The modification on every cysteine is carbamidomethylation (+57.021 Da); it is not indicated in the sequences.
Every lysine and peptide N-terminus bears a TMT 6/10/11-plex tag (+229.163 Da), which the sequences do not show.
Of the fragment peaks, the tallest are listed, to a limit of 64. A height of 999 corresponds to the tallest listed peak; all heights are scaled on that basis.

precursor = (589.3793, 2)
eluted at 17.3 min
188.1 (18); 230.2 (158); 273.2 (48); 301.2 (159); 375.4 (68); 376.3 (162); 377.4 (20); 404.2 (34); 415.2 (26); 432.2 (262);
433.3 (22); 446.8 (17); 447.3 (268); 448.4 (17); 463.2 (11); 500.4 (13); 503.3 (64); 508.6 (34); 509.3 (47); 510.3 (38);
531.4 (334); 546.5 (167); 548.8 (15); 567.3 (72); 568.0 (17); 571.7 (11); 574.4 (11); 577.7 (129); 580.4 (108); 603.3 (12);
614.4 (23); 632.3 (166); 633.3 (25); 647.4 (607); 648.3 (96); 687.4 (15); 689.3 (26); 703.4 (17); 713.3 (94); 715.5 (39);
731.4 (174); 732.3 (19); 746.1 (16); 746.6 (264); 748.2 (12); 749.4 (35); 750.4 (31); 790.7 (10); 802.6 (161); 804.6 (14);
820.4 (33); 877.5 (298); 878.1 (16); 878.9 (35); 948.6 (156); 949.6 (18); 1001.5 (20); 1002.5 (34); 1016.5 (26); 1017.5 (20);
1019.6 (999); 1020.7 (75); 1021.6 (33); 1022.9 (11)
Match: AMVTVAK - very strong
PTMs: only the fixed ones; Elemental formula: C47[13C]8H98N10[15N]2O13S; Monoisotopic mass: 1176.7306 Da; Precursor error: +11.4 ppm; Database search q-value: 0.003; Protein: Protein GrpE (grpE, Q7ABI1); Location: 188-194; Taxon: Escherichia coli; Neutral mass: 1176.744 Da
Identified fragments: 273.2 is a(1), 301.2 is b(1), 376.3 is y(1), 377.4 is y(1)+i, 404.2 is a(2), 432.2 is b(2), 433.3 is b(2)+i, 447.3 is y(2), 448.4 is y(2)+i, 503.3 is a(3), 531.4 is b(3), 546.5 is y(3), 580.4 is precursor-H2O^2, 614.4 is b(4)-H2O, 632.3 is b(4), 633.3 is b(4)+i, 647.4 is y(4), 648.3 is y(4)+i, 713.3 is b(5)-H2O, 731.4 is b(5), 732.3 is b(5)+i, 746.6 is y(5), 802.6 is b(6), 877.5 is y(6)

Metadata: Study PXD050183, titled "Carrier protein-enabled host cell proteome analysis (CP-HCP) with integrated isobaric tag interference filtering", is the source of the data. The biological source of the sample is Escherichia coli. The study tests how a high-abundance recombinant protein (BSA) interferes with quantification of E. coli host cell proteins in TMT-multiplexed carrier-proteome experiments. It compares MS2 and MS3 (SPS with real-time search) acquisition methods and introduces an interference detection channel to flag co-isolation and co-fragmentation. Experimental condition: strain: DH5-alpha; material: cell lysate digest; medium: LB broth. Digestion protease: trypsin. Fragmentation: CID; instrument: Orbitrap Fusion. The fragment scans are low resolution (about ±0.5 m/z).